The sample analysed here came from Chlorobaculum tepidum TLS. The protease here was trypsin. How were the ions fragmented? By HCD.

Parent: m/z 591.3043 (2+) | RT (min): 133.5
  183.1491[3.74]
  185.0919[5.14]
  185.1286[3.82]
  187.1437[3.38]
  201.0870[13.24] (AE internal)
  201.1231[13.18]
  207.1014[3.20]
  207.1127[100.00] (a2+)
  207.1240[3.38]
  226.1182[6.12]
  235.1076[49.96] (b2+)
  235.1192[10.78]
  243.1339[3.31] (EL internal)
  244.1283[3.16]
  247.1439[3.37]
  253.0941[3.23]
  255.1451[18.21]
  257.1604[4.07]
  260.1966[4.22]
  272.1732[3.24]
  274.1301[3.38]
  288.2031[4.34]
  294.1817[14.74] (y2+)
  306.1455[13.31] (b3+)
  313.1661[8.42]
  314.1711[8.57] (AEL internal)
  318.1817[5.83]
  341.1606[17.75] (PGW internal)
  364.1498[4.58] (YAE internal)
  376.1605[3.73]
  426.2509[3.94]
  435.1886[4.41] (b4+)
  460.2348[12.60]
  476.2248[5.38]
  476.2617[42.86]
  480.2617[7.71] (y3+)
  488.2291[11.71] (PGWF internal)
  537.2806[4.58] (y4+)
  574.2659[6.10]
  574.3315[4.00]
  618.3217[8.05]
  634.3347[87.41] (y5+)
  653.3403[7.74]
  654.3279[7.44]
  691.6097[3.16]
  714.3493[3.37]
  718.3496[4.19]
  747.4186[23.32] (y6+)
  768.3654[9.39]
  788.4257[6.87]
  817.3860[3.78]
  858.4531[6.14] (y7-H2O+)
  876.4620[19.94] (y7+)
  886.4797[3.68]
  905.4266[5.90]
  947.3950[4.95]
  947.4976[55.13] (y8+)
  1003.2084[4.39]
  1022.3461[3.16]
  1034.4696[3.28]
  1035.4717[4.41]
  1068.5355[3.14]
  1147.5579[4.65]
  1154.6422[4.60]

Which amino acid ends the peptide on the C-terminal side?
Lysine, K.

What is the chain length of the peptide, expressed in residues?
Its length is 10 residues.

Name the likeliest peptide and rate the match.
AYAELPGWFK (prob. 99%)

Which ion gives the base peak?
Ion a2+ is the peak at m/z 207.1127: the first 2 residues (AY), charge 1+, minus CO.

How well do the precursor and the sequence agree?
Taking 591.3031 as the calculated m/z, the error equals +2.0 ppm.